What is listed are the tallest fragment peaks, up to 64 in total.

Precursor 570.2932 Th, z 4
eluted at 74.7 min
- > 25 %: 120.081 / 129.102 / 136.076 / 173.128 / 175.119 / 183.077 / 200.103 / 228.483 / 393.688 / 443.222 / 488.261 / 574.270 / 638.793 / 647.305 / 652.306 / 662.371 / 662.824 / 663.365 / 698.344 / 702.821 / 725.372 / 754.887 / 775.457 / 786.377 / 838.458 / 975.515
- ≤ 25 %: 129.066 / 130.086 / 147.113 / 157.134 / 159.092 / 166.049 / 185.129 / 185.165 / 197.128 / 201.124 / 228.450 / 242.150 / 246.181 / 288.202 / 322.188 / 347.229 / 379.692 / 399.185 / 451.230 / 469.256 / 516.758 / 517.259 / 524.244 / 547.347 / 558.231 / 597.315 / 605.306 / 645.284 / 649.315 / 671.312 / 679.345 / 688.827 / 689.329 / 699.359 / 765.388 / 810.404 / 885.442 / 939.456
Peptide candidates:
1. MRFVDHVFDEQVIDSLTVK	confident
Modifications: none | Elemental formula: C102H160N26O31S | Theoretical neutral mass: 2277.1464 Da | Bonds covered: 13 of 18 | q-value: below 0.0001 | Source protein: Dolichyl-diphosphooligosaccharide--protein glycosyltransferase subunit 1 (RPN1, P04843) | Organism: Homo sapiens | Measured neutral mass: 2277.144 Da | Order not fixed by the main ion series: M1-D5, S15-L16
Fragment annotation:
147.113 y1 +K
246.181 y2 +V
347.229 y3 +T
547.347 y5 +SL
662.371 y6 +D
775.457 y7 +I
649.315 b5
786.377 b6 +H
393.688 b6(2+)
885.442 b7 +V
443.222 b7(2+)
516.758 b8(2+) +F
574.270 b9(2+) +D
638.793 b10(2+) +E
702.821 b11(2+) +Q
129.102 y1-H2O
130.086 y1-NH3
517.259 b4-NH3
451.230 int VDHV
120.081 imm(F)

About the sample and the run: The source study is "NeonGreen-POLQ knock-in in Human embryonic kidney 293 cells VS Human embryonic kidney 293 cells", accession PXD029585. The sample is from Homo sapiens. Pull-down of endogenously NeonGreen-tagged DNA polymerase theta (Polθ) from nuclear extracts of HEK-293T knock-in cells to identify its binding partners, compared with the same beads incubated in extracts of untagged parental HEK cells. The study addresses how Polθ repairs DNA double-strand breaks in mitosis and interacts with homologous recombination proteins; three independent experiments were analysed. Sample details: strain: HEK-293T; material: nuclear extract; extract: mNeonGreen-Trap immunoprecipitation. enzyme=trypsin. Fragmentation by HCD; spectra measured on Orbitrap Exploris 480.